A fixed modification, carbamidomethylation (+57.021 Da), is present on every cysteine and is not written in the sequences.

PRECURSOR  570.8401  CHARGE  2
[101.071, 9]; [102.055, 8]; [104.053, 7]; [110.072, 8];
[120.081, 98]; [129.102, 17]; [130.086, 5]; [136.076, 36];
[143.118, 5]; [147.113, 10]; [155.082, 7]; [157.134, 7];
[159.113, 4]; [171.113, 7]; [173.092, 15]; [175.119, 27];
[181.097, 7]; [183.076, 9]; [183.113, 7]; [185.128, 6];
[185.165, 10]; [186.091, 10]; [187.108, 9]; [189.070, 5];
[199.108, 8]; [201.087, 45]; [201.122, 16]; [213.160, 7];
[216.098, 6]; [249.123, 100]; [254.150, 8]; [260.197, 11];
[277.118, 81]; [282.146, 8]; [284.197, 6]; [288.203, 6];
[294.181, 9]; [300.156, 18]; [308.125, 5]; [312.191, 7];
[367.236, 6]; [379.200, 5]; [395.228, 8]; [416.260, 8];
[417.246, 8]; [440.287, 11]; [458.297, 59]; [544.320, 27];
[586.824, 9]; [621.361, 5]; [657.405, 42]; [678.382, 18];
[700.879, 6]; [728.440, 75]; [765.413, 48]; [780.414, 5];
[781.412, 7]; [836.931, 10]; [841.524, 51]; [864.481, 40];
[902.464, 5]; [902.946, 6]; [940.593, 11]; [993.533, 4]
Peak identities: y1 (175.119), y2 (288.203), y3 (416.260), y4 (544.320), y5 (657.405), y6 (728.440), y7 (841.524), y8 (940.593), b2 (201.087), b3 (300.156), b2-H2O (183.076), b3-H2O (282.146), b4-H2O (395.228), a1 (102.055), a2 (173.092), int. AVL (284.197), imm. Q (101.071)
Likeliest peptide: EAVLALQQLR - 0.99
Modified residues: none
Formula: C50H89N15O15
Theoretical neutral mass: 1139.6663 Da
Intensity explained: 33%
Bond coverage: 8 of 9
Precursor neutral mass: 1139.666 Da
Stretches of unproven order: E1-A2

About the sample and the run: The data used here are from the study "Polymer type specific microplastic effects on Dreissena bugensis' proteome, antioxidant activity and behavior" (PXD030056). This one is from Dreissena rostriformis bugensis. Experimental condition: material: digestive gland. The peptides result from digestion with trypsin. Which instrument? Q Exactive HF-X.